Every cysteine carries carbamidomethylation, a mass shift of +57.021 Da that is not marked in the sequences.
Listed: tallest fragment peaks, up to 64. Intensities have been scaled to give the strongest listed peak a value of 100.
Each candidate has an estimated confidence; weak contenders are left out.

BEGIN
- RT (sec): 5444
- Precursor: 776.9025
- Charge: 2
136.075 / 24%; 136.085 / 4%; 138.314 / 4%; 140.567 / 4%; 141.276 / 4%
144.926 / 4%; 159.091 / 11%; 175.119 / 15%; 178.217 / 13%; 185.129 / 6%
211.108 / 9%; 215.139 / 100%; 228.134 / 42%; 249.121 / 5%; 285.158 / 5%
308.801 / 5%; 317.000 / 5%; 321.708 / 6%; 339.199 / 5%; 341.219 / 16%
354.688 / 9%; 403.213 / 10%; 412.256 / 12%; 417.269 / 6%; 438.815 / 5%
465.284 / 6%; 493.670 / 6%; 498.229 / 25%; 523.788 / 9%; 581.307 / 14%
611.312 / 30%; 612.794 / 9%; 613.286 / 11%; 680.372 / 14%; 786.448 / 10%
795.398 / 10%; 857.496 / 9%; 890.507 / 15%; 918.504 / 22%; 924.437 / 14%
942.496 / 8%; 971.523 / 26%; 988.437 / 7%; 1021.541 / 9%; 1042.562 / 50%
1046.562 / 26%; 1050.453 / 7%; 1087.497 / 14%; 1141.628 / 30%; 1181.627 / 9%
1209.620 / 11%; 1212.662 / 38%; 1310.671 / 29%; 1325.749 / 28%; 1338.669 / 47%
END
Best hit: ERPDLPPIQYEPV 98%
Formula: C71H109N17O22; Precursor error: -1.8 ppm; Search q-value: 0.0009; Source protein: Protein transport protein Sec23A (SEC23A, Q15436); Order not shown by the fragments: E1-D4, P12-V13
Ions assigned: 215.14 y2+ | 942.50 y8+ | 498.23 b4+ | 611.31 b5+ | 354.69 b6++ | 403.21 b7++ | 918.50 b8+ | 1046.56 b9+ | 523.79 b9++ | 1209.62 b10+ | 1338.67 b11+ | 890.51 a8+ | 1181.63 a10+ | 1310.67 a11+ | 136.08 imm. Y

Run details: Species sampled: Homo sapiens. The sample: material: retinal pigment epithelium, organelle-enriched fraction; clinical group: no AMD (Minnesota Grading System stage 1). Proteins were subjected to digestion with trypsin. Instrument for these spectra: Orbitrap Fusion Lumos.